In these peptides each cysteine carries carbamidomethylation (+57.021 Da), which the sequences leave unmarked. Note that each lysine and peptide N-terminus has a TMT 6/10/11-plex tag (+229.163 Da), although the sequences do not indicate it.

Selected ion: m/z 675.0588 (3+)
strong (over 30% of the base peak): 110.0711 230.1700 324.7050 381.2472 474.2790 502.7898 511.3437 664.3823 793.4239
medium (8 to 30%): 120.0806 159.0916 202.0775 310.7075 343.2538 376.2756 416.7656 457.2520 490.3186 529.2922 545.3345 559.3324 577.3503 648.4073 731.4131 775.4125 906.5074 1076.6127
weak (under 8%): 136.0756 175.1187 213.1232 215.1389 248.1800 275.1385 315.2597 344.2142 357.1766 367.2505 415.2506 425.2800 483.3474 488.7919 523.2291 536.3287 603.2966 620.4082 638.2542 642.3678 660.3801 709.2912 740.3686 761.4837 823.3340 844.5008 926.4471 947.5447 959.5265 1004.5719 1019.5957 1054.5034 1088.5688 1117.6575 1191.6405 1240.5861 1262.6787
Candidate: LPAHLADGLIQ(deam)SSNK, 0.99
Modified residues: deamidation on Q11; Theoretical neutral mass: 2022.1515 Da; Precursor error: +1.5 ppm; Intensity explained: 74%; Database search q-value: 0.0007; Neutral mass: 2022.155 Da; Residues the ladder does not order: P2-A3
Ion assignments: Imm-H (110.0711), intact tag (230.1700), a1 (315.2597), b4^2 (324.7050), b1 (343.2538), int LADG (357.1766), y1 (376.2756), b5^2 (381.2472), b6^2 (416.7656), b7^2 (474.2790), a3 (483.3474), y2 (490.3186), b8^2 (502.7898), b3 (511.3437), b9^2 (559.3324), y3 (577.3503), a4 (620.4082), b4 (648.4073), y4 (664.3823), b5 (761.4837), y5-H2O (775.4125), y5 (793.4239), y6 (906.5074), b7 (947.5447), b8 (1004.5719), y7 (1019.5957), y8 (1076.6127), b9 (1117.6575), y9 (1191.6405), y10 (1262.6787)

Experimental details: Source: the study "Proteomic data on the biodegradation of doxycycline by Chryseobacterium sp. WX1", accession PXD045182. The sample derives from Chryseobacterium sp. P567. Sample conditions: strain: WX1; material: cells; time: 24 h; medium: doxycycline degradation medium. The proteins underwent trypsin digestion. Acquisition details: instrument Orbitrap Exploris 480, fragmentation HCD.